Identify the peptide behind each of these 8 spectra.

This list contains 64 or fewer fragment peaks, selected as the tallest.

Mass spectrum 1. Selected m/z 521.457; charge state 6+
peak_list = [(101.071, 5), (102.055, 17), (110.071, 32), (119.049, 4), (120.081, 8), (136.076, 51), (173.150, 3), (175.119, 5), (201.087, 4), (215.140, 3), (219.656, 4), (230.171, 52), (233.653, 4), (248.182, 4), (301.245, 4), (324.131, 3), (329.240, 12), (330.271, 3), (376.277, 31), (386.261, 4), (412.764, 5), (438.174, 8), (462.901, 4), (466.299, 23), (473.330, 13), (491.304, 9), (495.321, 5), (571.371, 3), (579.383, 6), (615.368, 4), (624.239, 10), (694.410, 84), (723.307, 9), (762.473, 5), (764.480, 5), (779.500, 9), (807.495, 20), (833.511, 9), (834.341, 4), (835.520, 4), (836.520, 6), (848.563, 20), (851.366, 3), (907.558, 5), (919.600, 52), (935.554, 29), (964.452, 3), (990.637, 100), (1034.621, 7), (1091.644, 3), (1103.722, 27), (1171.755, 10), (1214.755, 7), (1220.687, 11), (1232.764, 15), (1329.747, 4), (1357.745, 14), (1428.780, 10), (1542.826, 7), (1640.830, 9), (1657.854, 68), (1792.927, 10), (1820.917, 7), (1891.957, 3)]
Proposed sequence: [TMT6plex]-VHLDIQVGEHANDYAEIAAK[TMT6plex]DK[TMT6plex] - 99%
Explained peaks:
| m/z | ion |
|---|---|
| 376.277 | y1 |
| 491.304 | y2 |
| 848.563 | y3 |
| 919.600 | y4 |
| 990.637 | y5 |
| 1103.722 | y6 |
| 1232.764 | y7 |
| 329.240 | b1 |
| 466.299 | b2 |
| 233.653 | b2 2+ |
| 579.383 | b3 |
| 694.410 | b4 |
| 807.495 | b5 |
| 935.554 | b6 |
| 1034.621 | b7 |
| 1091.644 | b8 |
| 1220.687 | b9 |
| 1357.745 | b10 |
| 1428.780 | b11 |
| 1542.826 | b12 |
| 1657.854 | b13 |
| 1820.917 | b14 |
| 1891.957 | b15 |
| 1214.755 | y7-H2O |
| 1640.830 | b13-NH3 |
| 301.245 | a1 |
| 779.500 | a5 |
| 907.558 | a6 |
| 1329.747 | a10 |
| 1792.927 | a14 |
| 201.087 | AE internal |
| 324.131 | GEH internal |
| 438.174 | HAND internal |
| 615.368 | AAK[TMT6plex]D internal |
| 101.071 | immonium Q |
| 102.055 | immonium E |
| 110.071 | immonium H |
| 136.076 | immonium Y |
| 230.171 | whole tag |

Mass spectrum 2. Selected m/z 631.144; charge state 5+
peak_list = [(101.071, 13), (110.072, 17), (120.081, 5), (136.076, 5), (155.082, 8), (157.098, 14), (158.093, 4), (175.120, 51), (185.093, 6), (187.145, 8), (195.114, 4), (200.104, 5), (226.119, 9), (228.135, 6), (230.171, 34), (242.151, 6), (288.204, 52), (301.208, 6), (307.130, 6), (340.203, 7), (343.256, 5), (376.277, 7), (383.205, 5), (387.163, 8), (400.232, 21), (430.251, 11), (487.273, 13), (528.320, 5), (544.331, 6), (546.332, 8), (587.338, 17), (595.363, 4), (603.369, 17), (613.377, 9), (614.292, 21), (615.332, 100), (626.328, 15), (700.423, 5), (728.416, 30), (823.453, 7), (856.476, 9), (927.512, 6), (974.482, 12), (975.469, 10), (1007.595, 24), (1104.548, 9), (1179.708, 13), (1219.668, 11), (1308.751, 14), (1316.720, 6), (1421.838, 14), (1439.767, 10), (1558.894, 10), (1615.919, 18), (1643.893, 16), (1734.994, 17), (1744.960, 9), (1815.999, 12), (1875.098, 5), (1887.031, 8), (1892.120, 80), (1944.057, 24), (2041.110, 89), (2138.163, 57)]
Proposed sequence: [TMT6plex]-AEGQLQASPPGAAEGHLEK[TMT6plex]PVPEPQR - 99%
Explained peaks:
| m/z | ion |
|---|---|
| 175.120 | y1 |
| 400.232 | y3 |
| 626.328 | y5 |
| 1179.708 | y8 |
| 1308.751 | y9 |
| 1421.838 | y10 |
| 1558.894 | y11 |
| 1615.919 | y12 |
| 1744.960 | y13 |
| 1815.999 | y14 |
| 1887.031 | y15 |
| 1944.057 | y16 |
| 2041.110 | y17 |
| 2138.163 | y18 |
| 301.208 | b1 |
| 430.251 | b2 |
| 487.273 | b3 |
| 615.332 | b4 |
| 728.416 | b5 |
| 856.476 | b6 |
| 927.512 | b7 |
| 158.093 | y1-NH3 |
| 383.205 | y3-NH3 |
| 587.338 | a4 |
| 700.423 | a5 |
| 155.082 | PG internal |
| 157.098 | SP-CO internal |
| 185.093 | SP internal |
| 195.114 | PP internal |
| 200.104 | QA internal |
| 226.119 | PQ internal |
| 242.151 | QL internal |
| 101.071 | immonium Q |
| 110.072 | immonium H |
| 230.171 | whole tag |

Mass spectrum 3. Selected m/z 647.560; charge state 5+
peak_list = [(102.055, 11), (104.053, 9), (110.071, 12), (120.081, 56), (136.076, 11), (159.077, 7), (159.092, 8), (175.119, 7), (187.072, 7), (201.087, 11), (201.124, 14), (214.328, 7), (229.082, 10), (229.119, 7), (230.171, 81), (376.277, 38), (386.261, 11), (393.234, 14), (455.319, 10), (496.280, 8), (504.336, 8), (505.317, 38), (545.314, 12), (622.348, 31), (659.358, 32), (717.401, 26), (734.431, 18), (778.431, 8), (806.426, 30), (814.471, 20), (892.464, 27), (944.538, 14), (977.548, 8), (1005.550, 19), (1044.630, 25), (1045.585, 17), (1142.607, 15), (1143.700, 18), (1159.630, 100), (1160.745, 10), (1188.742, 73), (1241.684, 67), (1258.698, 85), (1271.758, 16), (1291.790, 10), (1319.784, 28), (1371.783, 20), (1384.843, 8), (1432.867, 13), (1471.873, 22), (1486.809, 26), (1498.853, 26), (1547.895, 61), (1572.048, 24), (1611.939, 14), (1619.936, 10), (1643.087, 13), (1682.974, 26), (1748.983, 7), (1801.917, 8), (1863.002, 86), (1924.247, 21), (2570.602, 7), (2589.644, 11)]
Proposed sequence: [TMT6plex]-YLDIPK[TMT6plex]MLDAEDIVNTARPDEK[TMT6plex] - 99%
Explained peaks:
| m/z | ion |
|---|---|
| 376.277 | y1 |
| 505.317 | y2 |
| 717.401 | y4 |
| 944.538 | y6 |
| 1045.585 | y7 |
| 1159.630 | y8 |
| 1258.698 | y9 |
| 1371.783 | y10 |
| 1486.809 | y11 |
| 496.280 | y11 3+ |
| 1801.917 | y14 |
| 393.234 | b1 |
| 734.431 | b4 |
| 1188.742 | b6 |
| 1319.784 | b7 |
| 1432.867 | b8 |
| 1547.895 | b9 |
| 1863.002 | b12 |
| 1142.607 | y8-NH3 |
| 892.464 | y14-H2O 2+ |
| 1160.745 | a6 |
| 1291.790 | a7 |
| 159.077 | DA-CO internal |
| 187.072 | DA internal |
| 201.087 | AE internal |
| 201.124 | LD-CO internal |
| 229.119 | LD internal |
| 455.319 | PK[TMT6plex] internal |
| 814.471 | PK[TMT6plex]MLD internal |
| 102.055 | immonium E |
| 104.053 | immonium M |
| 136.076 | immonium Y |
| 230.171 | whole tag |

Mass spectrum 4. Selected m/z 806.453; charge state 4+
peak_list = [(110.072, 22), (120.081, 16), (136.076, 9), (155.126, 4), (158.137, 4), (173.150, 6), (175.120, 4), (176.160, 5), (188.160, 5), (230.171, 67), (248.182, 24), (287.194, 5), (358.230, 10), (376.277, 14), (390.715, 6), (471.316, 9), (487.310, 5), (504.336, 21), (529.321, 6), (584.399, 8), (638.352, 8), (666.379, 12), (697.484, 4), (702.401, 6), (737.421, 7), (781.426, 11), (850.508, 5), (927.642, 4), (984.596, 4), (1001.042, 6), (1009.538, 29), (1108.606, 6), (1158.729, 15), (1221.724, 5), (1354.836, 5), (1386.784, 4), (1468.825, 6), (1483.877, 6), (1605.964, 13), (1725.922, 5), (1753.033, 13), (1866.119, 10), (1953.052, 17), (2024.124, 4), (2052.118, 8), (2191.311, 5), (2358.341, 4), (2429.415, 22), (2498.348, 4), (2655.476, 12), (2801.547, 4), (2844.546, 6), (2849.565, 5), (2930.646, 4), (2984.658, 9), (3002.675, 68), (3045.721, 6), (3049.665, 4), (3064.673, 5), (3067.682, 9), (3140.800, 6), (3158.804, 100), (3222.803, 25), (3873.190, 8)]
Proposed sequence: [TMT6plex]-GFGFVLFK[TMT6plex]ESESVDK[TMT6plex]VM[Oxidation]DQK[TMT6plex] - 90%
Explained peaks:
| m/z | ion |
|---|---|
| 376.277 | y1 |
| 504.336 | y2 |
| 1468.825 | y19 2+ |
| 287.194 | b1 |
| 638.352 | b4 |
| 737.421 | b5 |
| 850.508 | b6 |
| 1354.836 | b8 |
| 1483.877 | b9 |
| 1001.042 | b14 2+ |
| 2358.341 | b15 |
| 487.310 | y2-NH3 |
| 702.401 | y4-CH4SO |
| 1158.729 | y6-CH4SO |
| 2655.476 | b18-CH4SO |
| 3222.803 | parent |
| 120.081 | immonium F |
| 230.171 | whole tag |

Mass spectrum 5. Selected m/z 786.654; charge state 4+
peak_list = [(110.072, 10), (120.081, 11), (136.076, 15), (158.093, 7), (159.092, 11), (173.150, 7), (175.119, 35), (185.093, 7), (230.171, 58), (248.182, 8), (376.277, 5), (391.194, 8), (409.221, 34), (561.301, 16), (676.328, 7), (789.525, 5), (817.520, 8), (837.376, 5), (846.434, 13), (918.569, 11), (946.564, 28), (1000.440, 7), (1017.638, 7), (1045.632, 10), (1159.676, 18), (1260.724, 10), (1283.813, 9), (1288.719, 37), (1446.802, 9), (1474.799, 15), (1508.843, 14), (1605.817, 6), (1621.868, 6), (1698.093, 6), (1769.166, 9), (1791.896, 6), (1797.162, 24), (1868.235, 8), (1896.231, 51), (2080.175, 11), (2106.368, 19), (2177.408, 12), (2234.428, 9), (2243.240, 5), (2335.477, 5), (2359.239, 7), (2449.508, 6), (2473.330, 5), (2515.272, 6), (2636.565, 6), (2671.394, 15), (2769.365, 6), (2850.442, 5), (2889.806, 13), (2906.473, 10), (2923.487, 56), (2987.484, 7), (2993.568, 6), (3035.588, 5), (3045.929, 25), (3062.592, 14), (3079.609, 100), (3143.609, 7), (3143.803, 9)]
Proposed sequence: [TMT6plex]-TK[TMT6plex]EEVNEWFTK[TMT6plex]YTEM[Oxidation]DYAR - 99%
Explained peaks:
| m/z | ion |
|---|---|
| 175.119 | y1 |
| 409.221 | y3 |
| 817.520 | b3 |
| 946.564 | b4 |
| 1045.632 | b5 |
| 1159.676 | b6 |
| 1288.719 | b7 |
| 1474.799 | b8 |
| 1621.868 | b9 |
| 2080.175 | b11 |
| 2243.240 | b12 |
| 2473.330 | b14 |
| 158.093 | y1-NH3 |
| 837.376 | y7-CH4SO |
| 1000.440 | y8-CH4SO |
| 1605.817 | y11-CH4SO |
| 1791.896 | y12-CH4SO |
| 2671.394 | b16-CH4SO |
| 789.525 | a3 |
| 918.569 | a4 |
| 1017.638 | a5 |
| 1260.724 | a7 |
| 1446.802 | a8 |
| 3143.609 | parent |
| 120.081 | immonium F |
| 136.076 | immonium Y |
| 159.092 | immonium W |
| 230.171 | whole tag |

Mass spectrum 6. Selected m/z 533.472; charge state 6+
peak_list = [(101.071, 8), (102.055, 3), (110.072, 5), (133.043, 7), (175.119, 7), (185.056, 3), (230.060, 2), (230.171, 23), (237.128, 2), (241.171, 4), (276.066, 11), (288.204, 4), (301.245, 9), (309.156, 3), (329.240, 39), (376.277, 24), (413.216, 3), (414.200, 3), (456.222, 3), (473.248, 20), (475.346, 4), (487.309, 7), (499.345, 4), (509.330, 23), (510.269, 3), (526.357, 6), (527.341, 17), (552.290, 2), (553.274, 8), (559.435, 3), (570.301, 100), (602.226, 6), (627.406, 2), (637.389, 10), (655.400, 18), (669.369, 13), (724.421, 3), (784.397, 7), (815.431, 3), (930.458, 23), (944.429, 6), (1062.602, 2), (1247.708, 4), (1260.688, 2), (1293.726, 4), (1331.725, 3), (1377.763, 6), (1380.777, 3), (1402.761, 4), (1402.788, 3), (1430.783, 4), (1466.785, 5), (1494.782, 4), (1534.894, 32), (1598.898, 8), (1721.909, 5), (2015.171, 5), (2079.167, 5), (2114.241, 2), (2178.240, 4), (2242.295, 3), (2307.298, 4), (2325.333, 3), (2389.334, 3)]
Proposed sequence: [TMT6plex]-VHEM[Oxidation]EK[TMT6plex]EHLNK[TMT6plex]VQTANEVK[TMT6plex] - 90%
Explained peaks:
| m/z | ion |
|---|---|
| 376.277 | y1 |
| 475.346 | y2 |
| 329.240 | b1 |
| 1494.782 | b8 |
| 1721.909 | b10 |
| 2079.167 | b11 |
| 2178.240 | b12 |
| 1293.726 | b7-CH4SO |
| 1430.783 | b8-CH4SO |
| 2015.171 | b11-CH4SO |
| 2114.241 | b12-CH4SO |
| 2242.295 | b13-CH4SO |
| 2389.334 | b14-H2O |
| 301.245 | a1 |
| 1466.785 | a8 |
| 101.071 | immonium Q |
| 102.055 | immonium E |
| 110.072 | immonium H |
| 230.171 | whole tag |

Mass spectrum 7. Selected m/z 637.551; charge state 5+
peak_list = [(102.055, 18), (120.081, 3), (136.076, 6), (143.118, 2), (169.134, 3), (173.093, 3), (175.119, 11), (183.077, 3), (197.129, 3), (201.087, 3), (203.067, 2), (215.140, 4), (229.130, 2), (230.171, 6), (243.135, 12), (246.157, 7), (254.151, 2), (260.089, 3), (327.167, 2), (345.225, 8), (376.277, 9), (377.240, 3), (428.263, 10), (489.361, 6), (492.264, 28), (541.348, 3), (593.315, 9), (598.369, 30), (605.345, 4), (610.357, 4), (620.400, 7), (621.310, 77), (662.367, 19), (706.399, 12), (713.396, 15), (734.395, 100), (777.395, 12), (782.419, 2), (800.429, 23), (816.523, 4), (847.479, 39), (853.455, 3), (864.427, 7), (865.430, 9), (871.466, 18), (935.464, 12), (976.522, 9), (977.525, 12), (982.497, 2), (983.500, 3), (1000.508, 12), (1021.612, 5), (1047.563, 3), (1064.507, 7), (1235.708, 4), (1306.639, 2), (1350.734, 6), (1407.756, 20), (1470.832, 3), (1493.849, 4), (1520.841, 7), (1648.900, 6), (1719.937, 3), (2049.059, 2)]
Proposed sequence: [TMT6plex]-GYVK[TMT6plex]DVDDGLQAAEEVGYPVMIK[TMT6plex] - 90%
Explained peaks:
| m/z | ion |
|---|---|
| 376.277 | y1 |
| 489.361 | y2 |
| 620.400 | y3 |
| 816.523 | y5 |
| 1021.612 | b5 |
| 1235.708 | b7 |
| 1350.734 | b8 |
| 1407.756 | b9 |
| 1520.841 | b10 |
| 1648.900 | b11 |
| 1719.937 | b12 |
| 2049.059 | b15 |
| 102.055 | immonium E |
| 136.076 | immonium Y |
| 230.171 | whole tag |

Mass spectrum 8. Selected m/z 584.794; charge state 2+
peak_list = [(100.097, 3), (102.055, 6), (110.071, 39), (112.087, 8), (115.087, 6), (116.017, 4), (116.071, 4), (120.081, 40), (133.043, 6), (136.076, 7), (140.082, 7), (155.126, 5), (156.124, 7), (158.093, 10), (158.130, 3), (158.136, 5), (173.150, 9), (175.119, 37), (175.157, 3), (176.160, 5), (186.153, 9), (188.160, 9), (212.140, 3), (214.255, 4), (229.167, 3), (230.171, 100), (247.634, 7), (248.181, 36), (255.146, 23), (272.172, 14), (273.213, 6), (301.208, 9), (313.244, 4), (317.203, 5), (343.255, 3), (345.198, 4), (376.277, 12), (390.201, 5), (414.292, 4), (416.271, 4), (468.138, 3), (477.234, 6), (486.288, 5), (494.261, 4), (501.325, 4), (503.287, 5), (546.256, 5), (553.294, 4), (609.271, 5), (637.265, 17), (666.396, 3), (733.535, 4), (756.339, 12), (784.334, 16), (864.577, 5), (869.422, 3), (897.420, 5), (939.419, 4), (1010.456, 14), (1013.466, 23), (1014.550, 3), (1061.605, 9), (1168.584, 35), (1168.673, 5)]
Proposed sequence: [TMT6plex]-SC[Carbamidomethyl]C[Carbamidomethyl]FLPR - 98%
Explained peaks:
| m/z | ion |
|---|---|
| 175.119 | y1 |
| 272.172 | y2 |
| 317.203 | b1 |
| 477.234 | b2 |
| 637.265 | b3 |
| 784.334 | b4 |
| 897.420 | b5 |
| 158.093 | y1-NH3 |
| 255.146 | y2-NH3 |
| 609.271 | a3 |
| 756.339 | a4 |
| 869.422 | a5 |
| 1168.584 | parent |
| 468.138 | C[Carbamidomethyl]C[Carbamidomethyl]F internal |
| 112.087 | immonium R-NH3 |
| 120.081 | immonium F |
| 133.043 | immonium C(cam) |
| 230.171 | whole tag |

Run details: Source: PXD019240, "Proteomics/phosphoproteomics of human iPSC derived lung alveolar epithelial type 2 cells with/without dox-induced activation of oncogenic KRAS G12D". This one is from Homo sapiens. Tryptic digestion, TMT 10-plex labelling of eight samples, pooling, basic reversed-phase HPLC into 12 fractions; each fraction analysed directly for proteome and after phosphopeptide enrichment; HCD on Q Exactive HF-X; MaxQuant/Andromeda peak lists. Proteolysis was carried out with trypsin. Instrument for these spectra: Q Exactive HF-X. These are deconvoluted peaks, so an ion of higher charge, the precursor included, can appear at its 1+ m/z.